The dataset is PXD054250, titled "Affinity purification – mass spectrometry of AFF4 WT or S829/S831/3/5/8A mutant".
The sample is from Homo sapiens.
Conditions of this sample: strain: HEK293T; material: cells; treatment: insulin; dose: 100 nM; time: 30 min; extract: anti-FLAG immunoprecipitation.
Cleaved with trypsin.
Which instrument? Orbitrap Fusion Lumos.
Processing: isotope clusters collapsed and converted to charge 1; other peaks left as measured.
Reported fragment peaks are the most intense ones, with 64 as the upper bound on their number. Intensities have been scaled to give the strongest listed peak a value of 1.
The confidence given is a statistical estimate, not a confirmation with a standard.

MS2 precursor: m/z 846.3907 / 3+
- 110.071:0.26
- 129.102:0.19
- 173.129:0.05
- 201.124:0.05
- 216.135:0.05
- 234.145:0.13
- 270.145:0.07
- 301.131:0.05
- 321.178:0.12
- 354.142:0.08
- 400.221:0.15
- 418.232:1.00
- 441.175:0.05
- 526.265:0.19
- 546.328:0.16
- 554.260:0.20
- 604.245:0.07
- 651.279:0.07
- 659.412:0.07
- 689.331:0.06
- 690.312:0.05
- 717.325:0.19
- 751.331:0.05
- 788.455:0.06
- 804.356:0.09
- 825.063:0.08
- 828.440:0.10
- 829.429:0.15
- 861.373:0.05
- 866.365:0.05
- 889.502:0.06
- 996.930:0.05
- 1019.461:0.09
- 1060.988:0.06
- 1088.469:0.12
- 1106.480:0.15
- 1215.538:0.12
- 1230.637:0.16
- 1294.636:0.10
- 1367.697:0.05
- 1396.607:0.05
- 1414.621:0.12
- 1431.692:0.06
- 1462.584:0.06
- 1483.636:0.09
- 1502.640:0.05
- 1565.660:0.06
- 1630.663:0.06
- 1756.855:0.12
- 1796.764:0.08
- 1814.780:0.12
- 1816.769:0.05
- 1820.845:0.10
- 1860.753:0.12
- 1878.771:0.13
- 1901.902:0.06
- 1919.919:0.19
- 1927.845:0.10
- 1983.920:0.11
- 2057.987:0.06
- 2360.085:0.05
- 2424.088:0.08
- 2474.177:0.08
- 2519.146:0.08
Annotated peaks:
  234.145 y2+
  321.178 y3+
  418.232 y4+
  546.328 y5+
  659.412 y6+
  788.455 y7+
  889.502 y8+
  1294.636 y12+
  1431.692 y13+
  1820.845 y17+
  1983.920 y18+
  1060.988 y19++
  2424.088 y22+
  201.124 b2+
  554.260 b5+
  717.325 b6+
  804.356 b7+
  1106.480 b10+
  1878.771 b17+
  129.102 y1-H2O+
  216.135 y2-H2O+
  400.221 y4-H2O+
  1230.637 y12-CH4SO+
  1367.697 y13-CH4SO+
  1756.855 y17-CH4SO+
  1919.919 y18-CH4SO+
  2360.085 y22-CH4SO+
  270.145 b3-H2O+
  1088.469 b10-H2O+
  1483.636 b14-H2O+
  1630.663 b15-H2O+
  866.365 b16-H2O++
  1860.753 b17-H2O+
  1927.845 b18-CH4SO+
  173.129 a2+
  526.265 a5+
  689.331 a6+
  825.063 prec-CH4SO+++
  301.131 int. HY
  354.142 int. SEH
  441.175 int. SSEH
  110.071 H immonium
Peptide call: LSSEHYSSQSHGNSM[Oxidation]TELKPSSK
Confidence in the match: 0.99
Calculated monoisotopic mass: 2536.1500 Da | Mass error: +0.1 ppm | Matched intensity: 76% | Bonds covered: 15 of 22 | Precursor neutral mass: 2536.150 Da | Residues whose order the peaks leave open: S3-E4, S8-S10, G12-M15, S22-K23